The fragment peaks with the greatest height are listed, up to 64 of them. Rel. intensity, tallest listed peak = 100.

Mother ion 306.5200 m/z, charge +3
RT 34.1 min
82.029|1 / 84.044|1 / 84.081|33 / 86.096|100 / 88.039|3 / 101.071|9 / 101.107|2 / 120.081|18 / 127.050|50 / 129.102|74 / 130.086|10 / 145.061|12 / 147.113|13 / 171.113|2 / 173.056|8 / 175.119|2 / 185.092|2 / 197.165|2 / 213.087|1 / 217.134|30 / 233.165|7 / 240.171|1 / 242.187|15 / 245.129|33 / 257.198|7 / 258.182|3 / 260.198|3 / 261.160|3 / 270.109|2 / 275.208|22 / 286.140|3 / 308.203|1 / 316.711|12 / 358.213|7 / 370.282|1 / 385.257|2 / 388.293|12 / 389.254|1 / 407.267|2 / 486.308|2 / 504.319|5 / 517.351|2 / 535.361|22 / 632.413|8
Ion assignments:
mz,ion
147.11,y(1) +K
275.21,y(2) +K
388.29,y(3) +L
535.36,y(4) +F
632.41,y(5) +P
316.71,y(5)^2
171.11,b(2) +IG
286.14,b(3) +D
129.10,y(1)-H2O
130.09,y(1)-NH3
257.20,y(2)-H2O
258.18,y(2)-NH3
370.28,y(3)-H2O
517.35,y(4)-H2O
145.06,internal GD-CO
173.06,internal GD
185.09,internal DP-CO
213.09,internal DP
217.13,internal PF-CO
233.17,internal FL-CO
242.19,internal LK
245.13,internal PF
261.16,internal FL
270.11,internal GDP
358.21,internal PFL
389.25,internal FLK
486.31,internal PFLK
84.08,immonium K-NH3
86.10,immonium L/I
88.04,immonium D
101.11,immonium K
120.08,immonium F
Possible sequences:
* IGDPFLKK (0.99)
Mods: none
Error: -0.0 ppm
Share of listed intensity explained: 85%
Bonds covered: 6 of 7
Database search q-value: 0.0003
From protein: Small ribosomal subunit protein eS1 (RPS3A, A0A125YZM9)
Residues: 20-27
Precursor neutral mass: 916.538 Da
Residues the ladder does not order: I1-G2

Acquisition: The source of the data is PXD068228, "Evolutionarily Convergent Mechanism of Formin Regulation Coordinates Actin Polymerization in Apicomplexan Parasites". The sample was obtained from Toxoplasma gondii ME49. The sample: strain: ME49; extract: in-gel tryptic digest. Digestion of the proteins employed trypsin. MS used: Orbitrap Eclipse.